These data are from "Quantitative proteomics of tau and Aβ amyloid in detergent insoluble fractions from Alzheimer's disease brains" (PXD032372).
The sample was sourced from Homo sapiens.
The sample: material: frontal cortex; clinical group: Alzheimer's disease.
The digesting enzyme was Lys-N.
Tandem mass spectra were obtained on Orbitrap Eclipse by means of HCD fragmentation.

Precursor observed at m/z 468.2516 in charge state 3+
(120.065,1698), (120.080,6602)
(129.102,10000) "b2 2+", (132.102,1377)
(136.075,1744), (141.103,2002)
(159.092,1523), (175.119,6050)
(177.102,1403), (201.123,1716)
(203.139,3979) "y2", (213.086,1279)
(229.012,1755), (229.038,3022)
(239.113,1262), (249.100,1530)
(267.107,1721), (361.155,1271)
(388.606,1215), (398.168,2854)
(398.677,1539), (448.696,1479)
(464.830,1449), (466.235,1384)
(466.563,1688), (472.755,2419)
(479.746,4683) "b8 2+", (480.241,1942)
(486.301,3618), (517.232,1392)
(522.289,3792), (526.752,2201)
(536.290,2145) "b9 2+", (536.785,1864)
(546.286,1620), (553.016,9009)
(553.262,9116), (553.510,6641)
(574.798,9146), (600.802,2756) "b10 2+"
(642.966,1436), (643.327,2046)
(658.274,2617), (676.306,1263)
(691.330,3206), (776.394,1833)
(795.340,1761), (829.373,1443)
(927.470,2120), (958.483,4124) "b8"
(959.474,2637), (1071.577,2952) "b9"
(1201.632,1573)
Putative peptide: KKLQEESDLELA
Confidence: good
Elemental formula: C60H103N15O23; Matched intensity: 20%; Bonds covered: 4 of 11; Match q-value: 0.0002; From protein: Eukaryotic translation initiation factor 3 subunit J (EIF3J, O75822); Residues: 121-132; Neutral mass: 1401.733 Da